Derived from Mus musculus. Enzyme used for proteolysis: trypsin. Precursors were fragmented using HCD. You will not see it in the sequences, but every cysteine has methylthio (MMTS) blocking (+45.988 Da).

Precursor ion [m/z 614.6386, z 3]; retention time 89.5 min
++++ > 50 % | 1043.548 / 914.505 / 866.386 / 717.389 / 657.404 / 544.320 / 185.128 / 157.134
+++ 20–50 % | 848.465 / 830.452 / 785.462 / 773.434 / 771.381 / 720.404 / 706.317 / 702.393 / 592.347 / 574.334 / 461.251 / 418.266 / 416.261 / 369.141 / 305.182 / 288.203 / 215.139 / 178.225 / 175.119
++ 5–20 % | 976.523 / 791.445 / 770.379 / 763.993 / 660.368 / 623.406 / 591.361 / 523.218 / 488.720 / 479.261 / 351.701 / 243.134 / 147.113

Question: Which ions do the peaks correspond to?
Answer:
866.386 y8
717.389 y7
702.393 b6-H2O
305.182 y3
215.139 a2
773.434 b7-H2O
418.266 y4
720.404 b6
830.452 b8-H2O
574.334 b5-H2O
461.251 b4-H2O
848.465 b8
592.347 b5
351.701 b6-H2O(2+)
976.523 b9
488.720 y9-H2O(2+)
660.368 y6
147.113 y1
791.445 b7
243.134 b2
479.261 b4

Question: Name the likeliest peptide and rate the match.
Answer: {"EIVHIQAGQCGNQIGTK": "99%"}

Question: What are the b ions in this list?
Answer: b2, b4, b5, b6, b7, b8 and b9.

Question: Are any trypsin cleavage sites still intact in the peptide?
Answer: No.